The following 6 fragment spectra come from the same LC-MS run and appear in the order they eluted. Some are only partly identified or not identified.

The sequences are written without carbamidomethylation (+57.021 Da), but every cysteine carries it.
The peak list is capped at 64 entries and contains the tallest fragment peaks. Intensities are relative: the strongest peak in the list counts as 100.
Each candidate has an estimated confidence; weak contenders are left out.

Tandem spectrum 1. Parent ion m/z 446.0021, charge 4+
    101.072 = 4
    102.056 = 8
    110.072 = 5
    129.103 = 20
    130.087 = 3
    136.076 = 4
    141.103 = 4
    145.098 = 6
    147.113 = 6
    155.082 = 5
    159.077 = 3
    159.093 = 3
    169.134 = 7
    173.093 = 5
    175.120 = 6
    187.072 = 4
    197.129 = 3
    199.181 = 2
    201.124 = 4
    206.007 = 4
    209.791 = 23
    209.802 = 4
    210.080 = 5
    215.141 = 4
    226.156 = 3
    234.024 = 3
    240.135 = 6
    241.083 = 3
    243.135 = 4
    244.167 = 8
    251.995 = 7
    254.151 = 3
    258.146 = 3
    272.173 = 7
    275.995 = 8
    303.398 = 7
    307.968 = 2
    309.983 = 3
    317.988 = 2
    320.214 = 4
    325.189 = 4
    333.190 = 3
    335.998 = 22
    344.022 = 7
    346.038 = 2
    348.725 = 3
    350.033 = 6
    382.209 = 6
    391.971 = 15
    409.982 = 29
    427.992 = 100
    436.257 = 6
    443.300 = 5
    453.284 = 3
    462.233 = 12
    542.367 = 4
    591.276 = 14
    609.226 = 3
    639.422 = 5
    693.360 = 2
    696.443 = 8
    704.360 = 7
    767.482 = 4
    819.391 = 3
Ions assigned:
imm. Q: 101.072
a1: 102.056
y1-H2O: 129.103
y1-NH3: 130.087
y1: 147.113
y2-H2O: 226.156
b2-H2O: 240.135
y2: 244.167
b2: 258.146
y6^2: 320.214
y7^2: 348.725
b4-H2O: 436.257
y4: 443.300
y5: 542.367
y6: 639.422
b6-H2O: 693.360
y7: 696.443
b14^2: 704.360
y8: 767.482
Interpretation: EKPVQEEATAGPVAKPK as its M+2 isotope
Posterior probability: 99%
Alternative assignments: none found
Modifications: none
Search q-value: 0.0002
Source protein: Proton-coupled zinc antiporter SLC30A9, mitochondrial (ZnT49B, A1Z935)
Taxon: Drosophila melanogaster
Neutral mass: 1779.979 Da (M+2 peak)

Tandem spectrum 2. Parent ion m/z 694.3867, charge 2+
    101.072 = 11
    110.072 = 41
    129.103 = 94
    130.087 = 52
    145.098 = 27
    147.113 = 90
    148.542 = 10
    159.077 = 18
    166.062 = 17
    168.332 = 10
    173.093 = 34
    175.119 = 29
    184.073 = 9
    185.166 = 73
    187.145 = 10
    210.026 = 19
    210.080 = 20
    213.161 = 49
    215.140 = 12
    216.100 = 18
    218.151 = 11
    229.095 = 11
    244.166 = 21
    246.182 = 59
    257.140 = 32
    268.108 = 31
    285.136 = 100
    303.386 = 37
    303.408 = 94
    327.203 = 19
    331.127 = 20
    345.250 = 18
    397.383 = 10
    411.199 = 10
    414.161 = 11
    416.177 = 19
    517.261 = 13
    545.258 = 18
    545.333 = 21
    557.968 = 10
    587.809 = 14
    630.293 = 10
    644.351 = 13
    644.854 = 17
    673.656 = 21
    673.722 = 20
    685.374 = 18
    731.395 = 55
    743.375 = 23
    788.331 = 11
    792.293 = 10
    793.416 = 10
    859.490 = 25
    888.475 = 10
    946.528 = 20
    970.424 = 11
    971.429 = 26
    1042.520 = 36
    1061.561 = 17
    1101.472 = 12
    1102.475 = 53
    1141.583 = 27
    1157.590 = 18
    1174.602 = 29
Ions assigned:
y1-H2O: 129.103
y1-NH3: 130.087
y1: 147.113
a2: 185.166
b2: 213.161
y2: 246.182
b3: 327.203
y3: 345.250
y5: 545.333
y11^2: 587.809
y12^2: 644.351
y12^2 iso1: 644.854
prec-NH3^2: 685.374
y7: 731.395
y8: 859.490
y9: 946.528
b10: 1042.520
b11: 1141.583
y11-NH3: 1157.590
y11: 1174.602
Interpretation: VLNNSKADAEVVK as its M+1 isotope
Posterior probability: 99%
Alternative assignments: none found
Modifications: none
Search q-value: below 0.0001
Source protein: Succinate--CoA ligase [GDP-forming] subunit beta, mitochondrial (ScsbetaG, Q9V470)
Taxon: Drosophila melanogaster
Neutral mass: 1386.759 Da (M+1 peak)

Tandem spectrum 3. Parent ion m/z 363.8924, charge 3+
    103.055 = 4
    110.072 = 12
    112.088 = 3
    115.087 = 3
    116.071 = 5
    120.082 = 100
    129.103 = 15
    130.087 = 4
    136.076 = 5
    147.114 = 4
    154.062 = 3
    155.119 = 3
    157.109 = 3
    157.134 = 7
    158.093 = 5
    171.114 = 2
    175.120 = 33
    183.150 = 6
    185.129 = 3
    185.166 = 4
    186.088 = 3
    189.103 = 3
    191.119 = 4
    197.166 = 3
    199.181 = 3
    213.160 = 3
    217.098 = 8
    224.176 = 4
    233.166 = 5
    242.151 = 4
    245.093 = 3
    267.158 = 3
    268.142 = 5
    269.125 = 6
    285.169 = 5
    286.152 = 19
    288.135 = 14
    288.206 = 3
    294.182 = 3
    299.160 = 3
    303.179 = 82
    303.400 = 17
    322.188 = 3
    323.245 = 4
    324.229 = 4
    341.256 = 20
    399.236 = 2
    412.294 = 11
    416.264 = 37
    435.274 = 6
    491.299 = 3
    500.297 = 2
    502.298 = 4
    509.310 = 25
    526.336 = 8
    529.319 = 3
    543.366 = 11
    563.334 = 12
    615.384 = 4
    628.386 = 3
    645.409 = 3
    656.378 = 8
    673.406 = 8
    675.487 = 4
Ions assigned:
imm. R-NH3: 112.088
imm. F: 120.082
y1-H2O: 157.109
y1-NH3: 158.093
int VA: 171.114
y1: 175.120
int LV-CO: 185.166
int AN: 186.088
int LV: 213.160
b2-H2O: 224.176
int LQ: 242.151
y2-H2O: 285.169
y2-NH3: 286.152
y2: 303.179
b3-H2O: 323.245
b3-NH3: 324.229
b3: 341.256
y3-NH3: 399.236
b4: 412.294
y3: 416.264
b5-NH3: 509.310
b5: 526.336
y4: 563.334
a6: 645.409
b6-NH3: 656.378
b6: 673.406
Interpretation: KLVANFLQR as its M+1 isotope
Posterior probability: 99%
Alternative assignments: none found
Modifications: none
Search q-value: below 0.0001
Source protein: SD07787p (Mipep, Q8T8Q1)
Taxon: Drosophila melanogaster
Neutral mass: 1088.655 Da (M+1 peak)

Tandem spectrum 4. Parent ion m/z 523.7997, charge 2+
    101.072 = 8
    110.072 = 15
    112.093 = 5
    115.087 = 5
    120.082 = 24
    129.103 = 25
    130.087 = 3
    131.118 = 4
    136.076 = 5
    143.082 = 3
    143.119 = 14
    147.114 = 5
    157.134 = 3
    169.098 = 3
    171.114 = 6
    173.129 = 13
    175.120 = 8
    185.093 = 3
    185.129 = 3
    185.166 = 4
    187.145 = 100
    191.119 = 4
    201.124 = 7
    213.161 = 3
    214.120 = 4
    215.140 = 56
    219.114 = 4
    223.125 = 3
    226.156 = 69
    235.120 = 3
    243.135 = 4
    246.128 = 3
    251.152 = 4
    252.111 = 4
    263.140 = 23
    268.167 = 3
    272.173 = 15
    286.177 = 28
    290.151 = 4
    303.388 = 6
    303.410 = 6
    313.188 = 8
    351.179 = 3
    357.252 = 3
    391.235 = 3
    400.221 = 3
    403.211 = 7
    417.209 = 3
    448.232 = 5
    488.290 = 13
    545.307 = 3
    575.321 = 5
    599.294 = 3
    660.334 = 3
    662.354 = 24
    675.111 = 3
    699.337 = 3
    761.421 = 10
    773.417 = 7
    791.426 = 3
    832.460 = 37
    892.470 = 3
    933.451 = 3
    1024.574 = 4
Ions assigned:
imm. F: 120.082
int AV-CO: 143.119
int LA-CO: 157.134
int AV: 171.114
int SP: 185.093
int LA: 185.129
a2: 187.145
b2: 215.140
int PK: 226.156
y2: 263.140
b3-H2O: 268.167
b3: 286.177
int SPK: 313.188
y3: 391.235
int SSPK: 400.221
y4: 488.290
y5: 575.321
y6: 662.354
y7: 761.421
y8: 832.460
Interpretation: TLAVSSPKPF
Posterior probability: 99%
Alternative assignments: none found
Modifications: none
Error: +3.9 ppm
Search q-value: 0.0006
Source protein: Delta(3,5)-Delta(2,4)-dienoyl-CoA isomerase, mitochondrial (Dmel\CG9577, Q9W5W8)
Taxon: Drosophila melanogaster
Neutral mass: 1045.585 Da
Peptide ends: one end was not made by the enzyme

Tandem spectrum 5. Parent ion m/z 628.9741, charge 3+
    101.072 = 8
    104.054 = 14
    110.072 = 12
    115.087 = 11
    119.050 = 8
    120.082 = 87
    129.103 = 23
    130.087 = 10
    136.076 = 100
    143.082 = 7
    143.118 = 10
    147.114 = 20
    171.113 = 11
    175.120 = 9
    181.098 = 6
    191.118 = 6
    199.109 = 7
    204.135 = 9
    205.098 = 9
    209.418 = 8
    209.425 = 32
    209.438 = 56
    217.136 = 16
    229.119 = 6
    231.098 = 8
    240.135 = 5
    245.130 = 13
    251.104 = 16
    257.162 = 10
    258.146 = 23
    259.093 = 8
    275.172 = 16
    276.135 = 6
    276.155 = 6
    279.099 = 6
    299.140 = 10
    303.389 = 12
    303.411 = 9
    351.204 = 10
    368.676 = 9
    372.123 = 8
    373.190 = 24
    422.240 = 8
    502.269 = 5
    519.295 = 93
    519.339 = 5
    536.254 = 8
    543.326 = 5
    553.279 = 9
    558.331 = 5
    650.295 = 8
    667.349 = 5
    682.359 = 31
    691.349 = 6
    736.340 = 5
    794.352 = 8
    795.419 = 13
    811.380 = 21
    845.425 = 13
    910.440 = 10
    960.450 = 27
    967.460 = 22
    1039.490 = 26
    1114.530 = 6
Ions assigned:
imm. Q: 101.072
imm. F: 120.082
y1-H2O: 129.103
y1-NH3: 130.087
imm. Y: 136.076
int GL-CO: 143.118
y1: 147.114
int GL: 171.113
int PF-CO: 217.136
int LD: 229.119
int PF: 245.130
int DY-CO: 251.104
y2-H2O: 257.162
y2-NH3: 258.146
y2: 275.172
int FQ: 276.135
int DY: 279.099
b6-H2O^2: 368.676
b3-NH3: 373.190
y3: 422.240
y4-NH3: 502.269
y4: 519.295
b4-NH3: 536.254
b4: 553.279
b5-NH3: 650.295
y5: 682.359
b6-H2O: 736.340
b7-NH3: 794.352
b7: 811.380
y6: 845.425
y7: 960.450
b9: 1039.490
Interpretation: KFNYNSGLDYYPFQK as its M+1 isotope
Posterior probability: 99%
Alternative assignments: none found
Modifications: none
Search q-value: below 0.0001
Source protein: Small ribosomal subunit protein bS6m (mRpS6, Q9VZD5)
Taxon: Drosophila melanogaster
Neutral mass: 1883.900 Da (M+1 peak)

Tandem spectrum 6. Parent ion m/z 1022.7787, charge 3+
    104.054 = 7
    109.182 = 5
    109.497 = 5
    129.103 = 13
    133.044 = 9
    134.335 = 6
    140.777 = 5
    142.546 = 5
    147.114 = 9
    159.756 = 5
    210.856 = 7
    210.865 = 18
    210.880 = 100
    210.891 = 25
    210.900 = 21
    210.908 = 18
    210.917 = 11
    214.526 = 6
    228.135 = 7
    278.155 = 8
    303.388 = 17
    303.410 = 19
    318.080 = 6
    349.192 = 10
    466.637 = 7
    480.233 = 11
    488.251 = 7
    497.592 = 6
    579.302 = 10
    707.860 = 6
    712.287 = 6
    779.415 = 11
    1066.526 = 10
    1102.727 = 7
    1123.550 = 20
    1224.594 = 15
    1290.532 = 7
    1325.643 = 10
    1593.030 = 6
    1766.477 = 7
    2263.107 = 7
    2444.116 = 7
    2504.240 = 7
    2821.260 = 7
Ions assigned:
imm. M: 104.054
y1-H2O: 129.103
imm. C(cam): 133.044
y1: 147.114
y2: 278.155
y3: 349.192
y4: 480.233
y5: 579.302
y7: 779.415
y10: 1066.526
y11: 1123.550
y12: 1224.594
b12: 1290.532
y13: 1325.643
Interpretation: MACNLFHGNSASCGTMTTGGTESIVMAMK as its M+2 isotope
Posterior probability: 75%
Alternative assignments: MACNLFHGN[+0.9840]SASCGTMTTGGTESIVMAMK as its M+1 isotope (prob. 10%); MACN[+0.9840]LFHGNSASCGTMTTGGTESIVMAMK as its M+1 isotope (prob. 5%)
Source protein: Sphingosine-1-phosphate lyase (Sply, Q9V7Y2)
Taxon: Drosophila melanogaster
Neutral mass: 3065.314 Da (M+2 peak)

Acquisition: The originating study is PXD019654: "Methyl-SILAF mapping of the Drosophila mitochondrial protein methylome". Sample source (organism): Drosophila melanogaster. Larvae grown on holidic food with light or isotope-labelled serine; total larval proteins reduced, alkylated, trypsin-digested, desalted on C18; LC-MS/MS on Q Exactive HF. The digest was prepared with trypsin. Peptides were fragmented with HCD.